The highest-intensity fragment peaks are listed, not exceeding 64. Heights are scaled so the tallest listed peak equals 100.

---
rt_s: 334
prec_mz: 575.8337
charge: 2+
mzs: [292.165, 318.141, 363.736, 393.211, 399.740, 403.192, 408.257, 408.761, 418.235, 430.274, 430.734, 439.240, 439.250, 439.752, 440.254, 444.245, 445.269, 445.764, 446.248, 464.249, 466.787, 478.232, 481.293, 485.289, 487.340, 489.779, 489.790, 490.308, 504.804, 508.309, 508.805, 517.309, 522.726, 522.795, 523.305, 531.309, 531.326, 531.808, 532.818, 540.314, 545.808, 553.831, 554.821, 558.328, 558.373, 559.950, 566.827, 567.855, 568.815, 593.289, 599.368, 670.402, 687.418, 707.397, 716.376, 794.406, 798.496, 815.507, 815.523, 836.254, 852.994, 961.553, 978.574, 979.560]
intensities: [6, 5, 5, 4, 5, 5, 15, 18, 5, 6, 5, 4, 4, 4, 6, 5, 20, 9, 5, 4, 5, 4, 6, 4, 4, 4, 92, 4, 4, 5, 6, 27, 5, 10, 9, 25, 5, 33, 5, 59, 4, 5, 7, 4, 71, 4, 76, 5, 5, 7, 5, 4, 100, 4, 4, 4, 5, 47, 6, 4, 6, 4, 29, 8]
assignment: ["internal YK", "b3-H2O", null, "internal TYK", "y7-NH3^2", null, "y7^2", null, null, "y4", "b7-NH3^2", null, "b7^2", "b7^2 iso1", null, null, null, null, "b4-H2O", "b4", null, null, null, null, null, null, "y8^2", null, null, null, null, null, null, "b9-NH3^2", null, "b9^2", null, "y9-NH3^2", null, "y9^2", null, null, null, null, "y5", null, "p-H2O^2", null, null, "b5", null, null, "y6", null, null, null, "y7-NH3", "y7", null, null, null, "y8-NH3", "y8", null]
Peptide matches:
1. ATYKEKRALA (99%)
Modified residues: none; Elemental formula: C51H87N15O15; Calculated monoisotopic mass: 1149.6506 Da; Precursor error: +1.9 ppm; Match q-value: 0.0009; Taxon: Mus musculus; Observed mass: 1149.653 Da; Order not shown by the fragments: A8-L9

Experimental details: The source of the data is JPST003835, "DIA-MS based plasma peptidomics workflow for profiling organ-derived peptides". Sample from Mus musculus. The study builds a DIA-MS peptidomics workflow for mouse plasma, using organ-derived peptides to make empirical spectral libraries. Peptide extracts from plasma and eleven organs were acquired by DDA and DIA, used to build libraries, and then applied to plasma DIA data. Sample conditions: material: kidney; extract: endogenous peptide extract. The peptides were not produced by a protease digestion step. Source instrument: timsTOF HT.